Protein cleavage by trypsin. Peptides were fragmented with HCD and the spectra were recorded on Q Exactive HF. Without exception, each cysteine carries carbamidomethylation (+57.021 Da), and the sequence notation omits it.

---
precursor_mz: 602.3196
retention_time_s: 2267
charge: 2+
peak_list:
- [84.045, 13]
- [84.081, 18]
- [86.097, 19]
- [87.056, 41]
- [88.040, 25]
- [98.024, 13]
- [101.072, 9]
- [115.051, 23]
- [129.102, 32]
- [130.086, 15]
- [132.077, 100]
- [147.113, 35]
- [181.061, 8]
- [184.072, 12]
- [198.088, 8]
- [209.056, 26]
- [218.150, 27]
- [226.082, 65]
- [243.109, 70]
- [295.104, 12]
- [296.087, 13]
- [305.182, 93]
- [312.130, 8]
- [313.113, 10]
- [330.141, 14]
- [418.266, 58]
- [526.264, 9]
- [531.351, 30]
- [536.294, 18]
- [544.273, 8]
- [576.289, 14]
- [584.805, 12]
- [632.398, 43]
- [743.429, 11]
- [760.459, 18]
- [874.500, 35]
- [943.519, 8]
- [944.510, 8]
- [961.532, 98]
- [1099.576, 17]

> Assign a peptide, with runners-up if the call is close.
NQSNQTLLSAK
ID confidence: 0.99

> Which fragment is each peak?
Q-NH3 immonium: 84.045
K-NH3 immonium: 84.081
L/I immonium: 86.097
a1: 87.056
Q immonium: 101.072
y1-H2O: 129.102
y1-NH3: 130.086
y1: 147.113
y2: 218.150
b2-NH3: 226.082
b2: 243.109
y3: 305.182
b3-H2O: 312.130
b3-NH3: 313.113
b3: 330.141
y4: 418.266
y5: 531.351
y10-H2O 2+: 536.294
y6: 632.398
y7-NH3: 743.429
y7: 760.459
y8: 874.500
y9-H2O: 943.519
y9-NH3: 944.510
y9: 961.532

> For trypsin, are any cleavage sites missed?
Zero.

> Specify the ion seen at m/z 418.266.
m/z 418.266: y4, the last 4 residues (LSAK), charge 1+.